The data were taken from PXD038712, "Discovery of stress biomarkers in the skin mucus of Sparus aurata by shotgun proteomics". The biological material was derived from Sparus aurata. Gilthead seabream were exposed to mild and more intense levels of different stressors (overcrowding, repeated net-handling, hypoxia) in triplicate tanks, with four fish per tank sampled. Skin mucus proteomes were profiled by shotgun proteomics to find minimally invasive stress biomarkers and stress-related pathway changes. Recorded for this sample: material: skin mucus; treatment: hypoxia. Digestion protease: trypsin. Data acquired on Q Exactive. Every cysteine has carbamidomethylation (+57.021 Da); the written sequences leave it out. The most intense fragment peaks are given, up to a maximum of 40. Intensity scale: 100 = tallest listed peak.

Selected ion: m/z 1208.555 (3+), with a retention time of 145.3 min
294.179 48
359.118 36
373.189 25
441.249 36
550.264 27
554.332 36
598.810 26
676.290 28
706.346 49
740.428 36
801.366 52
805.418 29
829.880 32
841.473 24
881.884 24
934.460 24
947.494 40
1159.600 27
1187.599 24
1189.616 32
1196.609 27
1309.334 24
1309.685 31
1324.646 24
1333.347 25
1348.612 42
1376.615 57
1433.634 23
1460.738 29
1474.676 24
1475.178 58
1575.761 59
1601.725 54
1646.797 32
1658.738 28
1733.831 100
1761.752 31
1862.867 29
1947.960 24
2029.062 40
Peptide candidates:
* IQDDFPGVPTHLDAAVECPQGECMTDSVLFFK, probability 55%
Measured neutral mass: 3622.643 Da
Marked peaks:
294.18 → y2+
441.25 → y3+
554.33 → y4+
740.43 → y6+
1376.62 → y11+
1433.63 → y12+
1658.74 → y14+
829.88 → y14++
359.12 → internal-QDD